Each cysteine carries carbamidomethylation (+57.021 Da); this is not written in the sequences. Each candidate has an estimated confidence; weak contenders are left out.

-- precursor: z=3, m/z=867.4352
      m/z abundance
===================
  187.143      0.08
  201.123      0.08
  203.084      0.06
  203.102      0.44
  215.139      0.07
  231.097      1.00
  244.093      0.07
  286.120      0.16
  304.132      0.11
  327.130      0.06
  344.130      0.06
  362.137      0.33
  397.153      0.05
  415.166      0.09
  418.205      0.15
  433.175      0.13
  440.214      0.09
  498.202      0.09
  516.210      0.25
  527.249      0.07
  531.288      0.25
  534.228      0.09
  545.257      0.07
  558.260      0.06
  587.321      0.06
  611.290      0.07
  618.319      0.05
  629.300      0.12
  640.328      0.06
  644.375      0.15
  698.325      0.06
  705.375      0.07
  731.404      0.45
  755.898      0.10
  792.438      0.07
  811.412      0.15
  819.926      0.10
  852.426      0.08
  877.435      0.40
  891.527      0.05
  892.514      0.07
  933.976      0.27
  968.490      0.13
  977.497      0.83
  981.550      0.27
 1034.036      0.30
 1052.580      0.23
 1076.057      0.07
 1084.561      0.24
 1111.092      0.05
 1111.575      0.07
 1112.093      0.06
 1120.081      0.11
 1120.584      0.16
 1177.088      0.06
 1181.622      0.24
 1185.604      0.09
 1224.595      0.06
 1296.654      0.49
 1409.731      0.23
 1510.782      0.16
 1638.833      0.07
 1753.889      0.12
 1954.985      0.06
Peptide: TEMATISIDQTIDEAIHSIINER, probability 99%
Modified residues: none; Calculated monoisotopic mass: 2599.2799 Da; Backbone bonds with an ion: 18 of 22; Species: Bacillus atrophaeus; Residues the ladder does not order: T1-E2, I16-H17, N21-R23
Peak labels: 418.21 is y3 | 531.29 is y4 | 644.38 is y5 | 731.40 is y6 | 981.55 is y8 | 1052.58 is y9 | 1181.62 is y10 | 1296.65 is y11 | 1409.73 is y12 | 705.38 is y12++ | 1510.78 is y13 | 755.90 is y13++ | 1638.83 is y14 | 819.93 is y14++ | 1753.89 is y15 | 877.44 is y15++ | 933.98 is y16++ | 977.50 is y17++ | 1034.04 is y18++ | 1084.56 is y19++ | 1120.08 is y20++ | 1185.60 is y21++ | 231.10 is b2 | 362.14 is b3 | 433.18 is b4 | 534.23 is b5 | 811.41 is y14-NH3++ | 968.49 is y17-H2O++ | 1076.06 is y19-NH3++ | 1111.09 is y20-H2O++ | 1111.58 is y20-NH3++ | 1177.09 is y21-NH3++ | 344.13 is b3-H2O | 415.17 is b4-H2O | 516.21 is b5-H2O | 629.30 is b6-H2O | 203.10 is a2 | 187.14 is int. TI-CO | 201.12 is int. IS | 203.08 is int. MA | 215.14 is int. TI | 244.09 is int. DQ | 286.12 is int. MAT-H2O | 304.13 is int. MAT | 1120.58 is y20++ isotope

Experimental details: The sample analysed here came from Bacillus atrophaeus ATCC 9372. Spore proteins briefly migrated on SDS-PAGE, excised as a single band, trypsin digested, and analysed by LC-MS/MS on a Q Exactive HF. Protease: trypsin. MS instrument: Q Exactive HF.